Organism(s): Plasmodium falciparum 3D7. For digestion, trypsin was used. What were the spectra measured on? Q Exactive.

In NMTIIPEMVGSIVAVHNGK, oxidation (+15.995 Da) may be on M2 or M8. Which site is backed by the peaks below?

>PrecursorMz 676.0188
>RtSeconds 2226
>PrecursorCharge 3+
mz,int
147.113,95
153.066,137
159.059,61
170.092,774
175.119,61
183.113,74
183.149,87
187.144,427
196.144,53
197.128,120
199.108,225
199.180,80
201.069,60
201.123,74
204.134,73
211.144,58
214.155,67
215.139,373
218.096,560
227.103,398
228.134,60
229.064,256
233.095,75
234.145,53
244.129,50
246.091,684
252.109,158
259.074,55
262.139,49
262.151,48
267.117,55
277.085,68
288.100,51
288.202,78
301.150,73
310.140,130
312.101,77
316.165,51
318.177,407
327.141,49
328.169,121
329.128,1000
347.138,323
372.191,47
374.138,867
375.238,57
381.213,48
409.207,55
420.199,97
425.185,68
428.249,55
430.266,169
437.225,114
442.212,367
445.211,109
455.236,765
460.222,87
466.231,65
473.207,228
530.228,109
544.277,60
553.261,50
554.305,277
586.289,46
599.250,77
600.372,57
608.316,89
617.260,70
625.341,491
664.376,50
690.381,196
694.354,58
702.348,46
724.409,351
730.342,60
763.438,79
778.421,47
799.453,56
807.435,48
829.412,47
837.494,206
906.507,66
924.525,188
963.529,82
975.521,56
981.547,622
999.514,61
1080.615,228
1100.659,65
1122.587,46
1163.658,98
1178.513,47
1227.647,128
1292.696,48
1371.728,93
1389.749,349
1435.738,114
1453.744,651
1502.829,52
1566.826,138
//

ion(s): b2+ at 246.091, b3+ at 347.138 and y14+ at 1453.744 | fits: M8 | does not fit: M2. The modified residue is M8: NMTIIPEM(+15.99)VGSIVAVHNGK.

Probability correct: 99%
Explained peaks: 147.113 -> y1+, 204.134 -> y2+, 318.177 -> y3+, 455.236 -> y4+, 554.305 -> y5+, 625.341 -> y6+, 724.409 -> y7+, 837.494 -> y8+, 924.525 -> y9+, 981.547 -> y10+, 1080.615 -> y11+, 1227.647 -> y12+, 1453.744 -> y14+, 1566.826 -> y15+, 246.091 -> b2+, 347.138 -> b3+, 460.222 -> b4+, 301.150 -> y3-NH3+, 437.225 -> y4-H2O+, 608.316 -> y6-NH3+, 906.507 -> y9-H2O+, 963.529 -> y10-H2O+, 1163.658 -> y12-CH4SO+, 1292.696 -> y13-CH4SO+, 1389.749 -> y14-CH4SO+, 1435.738 -> y14-H2O+, 1502.829 -> y15-CH4SO+, 229.064 -> b2-NH3+, 329.128 -> b3-H2O+, 442.212 -> b4-H2O+, 218.096 -> a2+, 183.113 -> int SI-H2O, 183.149 -> int IP-CO, 187.144 -> int TI-CO, 197.128 -> int TI-H2O, 199.108 -> int PE-CO, 201.123 -> int SI, 211.144 -> int IP, 215.139 -> int TI, 227.103 -> int PE, 233.095 -> int MT, 244.129 -> int VGS, 252.109 -> int HN, 259.074 -> int EM(+15.99)-H2O, 277.085 -> int EM(+15.99), 374.138 -> int PEM(+15.99), 473.207 -> int PEM(+15.99)V, 530.228 -> int PEM(+15.99)VG, 617.260 -> int PEM(+15.99)VGS